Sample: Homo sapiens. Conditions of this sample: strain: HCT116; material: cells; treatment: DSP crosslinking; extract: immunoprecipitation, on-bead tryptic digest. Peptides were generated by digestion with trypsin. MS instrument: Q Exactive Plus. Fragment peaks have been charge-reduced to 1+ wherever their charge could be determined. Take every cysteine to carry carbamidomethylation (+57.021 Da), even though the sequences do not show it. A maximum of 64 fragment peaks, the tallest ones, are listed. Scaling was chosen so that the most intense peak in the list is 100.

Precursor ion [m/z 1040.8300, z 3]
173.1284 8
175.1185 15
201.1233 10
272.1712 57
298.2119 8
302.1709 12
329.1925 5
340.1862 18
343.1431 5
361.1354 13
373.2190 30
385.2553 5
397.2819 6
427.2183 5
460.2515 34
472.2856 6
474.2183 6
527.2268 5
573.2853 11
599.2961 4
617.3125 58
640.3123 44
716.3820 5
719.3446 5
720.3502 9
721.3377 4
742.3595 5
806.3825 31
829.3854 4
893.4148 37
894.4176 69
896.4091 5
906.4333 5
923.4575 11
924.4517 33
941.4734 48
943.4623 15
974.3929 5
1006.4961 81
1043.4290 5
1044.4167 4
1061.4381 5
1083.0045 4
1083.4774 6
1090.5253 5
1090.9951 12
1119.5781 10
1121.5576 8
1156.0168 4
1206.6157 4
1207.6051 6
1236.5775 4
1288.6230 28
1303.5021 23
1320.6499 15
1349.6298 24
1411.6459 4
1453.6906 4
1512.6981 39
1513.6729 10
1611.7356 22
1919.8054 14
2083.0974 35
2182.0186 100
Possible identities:
* SLTPSPMNIPGSNQSSAMNSLLSSCVSTPR [90%]
Calculated mass: 3119.4686 Da; Matched intensity: 44%; Bonds covered: 14 of 29; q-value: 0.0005; From protein: Trafficking kinesin-binding protein 1 (TRAK1, Q9UPV9); Measured neutral mass: 3119.468 Da
What each peak is:
a(2)	173.1284
y(1)	175.1185
b(2)	201.1233
y(2)	272.1712
b(3)	302.1709
int. PMN	343.1431
y(3)	373.2190
y(4)	460.2515
int. PSPMN	527.2268
int. PSPMNI	640.3123
y(6)	719.3446
y(7)	806.3825
y(8)	893.4148
b(9)-H2O	923.4575
b(9)-NH3	924.4517
b(9)	941.4734
y(9)	1006.4961
y(10)	1119.5781
y(11)	1206.6157
y(12)	1320.6499